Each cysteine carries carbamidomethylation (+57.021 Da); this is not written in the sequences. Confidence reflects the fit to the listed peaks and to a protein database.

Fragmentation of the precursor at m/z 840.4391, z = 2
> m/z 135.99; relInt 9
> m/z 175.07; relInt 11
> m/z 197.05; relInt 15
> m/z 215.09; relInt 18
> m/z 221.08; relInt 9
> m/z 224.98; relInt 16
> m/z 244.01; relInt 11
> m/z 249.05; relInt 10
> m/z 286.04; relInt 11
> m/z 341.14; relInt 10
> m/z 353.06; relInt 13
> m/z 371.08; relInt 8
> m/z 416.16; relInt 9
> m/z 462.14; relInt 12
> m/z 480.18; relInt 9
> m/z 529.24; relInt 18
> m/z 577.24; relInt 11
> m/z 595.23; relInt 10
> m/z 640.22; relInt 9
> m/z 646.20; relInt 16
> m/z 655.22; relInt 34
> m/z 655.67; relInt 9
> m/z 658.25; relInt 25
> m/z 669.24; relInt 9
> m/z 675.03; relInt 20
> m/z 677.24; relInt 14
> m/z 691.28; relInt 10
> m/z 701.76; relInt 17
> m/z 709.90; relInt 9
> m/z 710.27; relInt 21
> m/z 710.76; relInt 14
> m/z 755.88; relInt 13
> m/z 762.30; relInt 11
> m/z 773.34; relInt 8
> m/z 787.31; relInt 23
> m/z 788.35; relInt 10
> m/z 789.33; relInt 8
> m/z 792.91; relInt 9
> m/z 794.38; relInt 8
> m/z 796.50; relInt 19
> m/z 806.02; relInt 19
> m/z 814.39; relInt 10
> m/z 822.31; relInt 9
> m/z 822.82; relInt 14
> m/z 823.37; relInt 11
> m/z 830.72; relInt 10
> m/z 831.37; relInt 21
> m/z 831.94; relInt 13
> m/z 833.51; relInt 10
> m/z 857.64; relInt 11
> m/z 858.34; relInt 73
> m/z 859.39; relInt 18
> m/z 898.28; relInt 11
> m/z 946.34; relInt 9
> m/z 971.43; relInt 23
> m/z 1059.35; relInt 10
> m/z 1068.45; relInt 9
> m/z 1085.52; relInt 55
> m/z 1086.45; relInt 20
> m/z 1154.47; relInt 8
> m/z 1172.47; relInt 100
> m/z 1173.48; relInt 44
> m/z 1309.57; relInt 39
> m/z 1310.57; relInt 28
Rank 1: EIQHSNLAEELLQR (prob. 99%)
Modifications: none
Monoisotopic mass: 1678.8638 Da
Bonds covered: 10 of 13
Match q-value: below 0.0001
Source protein: Translation initiation factor IF-3 (infC, Q117J9)
Neutral mass: 1678.864 Da
Residues the ladder does not order: E1-Q3, L12-Q13
Ion assignments:
175.07	y1
215.09	a2
224.98	b2-H2O
286.04	y2-NH3
353.06	b3-H2O
371.08	b3
416.16	y3
480.18	a4
529.24	y4
577.24	b5-H2O
595.23	b5
655.22	y11^2+
658.25	y5
691.28	b6-H2O
787.31	y6
788.35	y6 isotope
794.38	a7
822.31	b7
831.37	precursor-H2O^2+
858.34	y7
859.39	y7 isotope
971.43	y8
1068.45	y9-NH3
1085.52	y9
1086.45	y9 isotope
1154.47	y10-H2O
1172.47	y10
1173.48	y10 isotope
1309.57	y11
1310.57	y11 isotope

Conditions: The sample was obtained from Trichodesmium erythraeum IMS101. The sample: strain: IMS101. The peptides result from digestion with trypsin. For these measurements the instrument was Orbitrap Fusion. Fragment masses are of low resolution, good to about 0.5 m/z.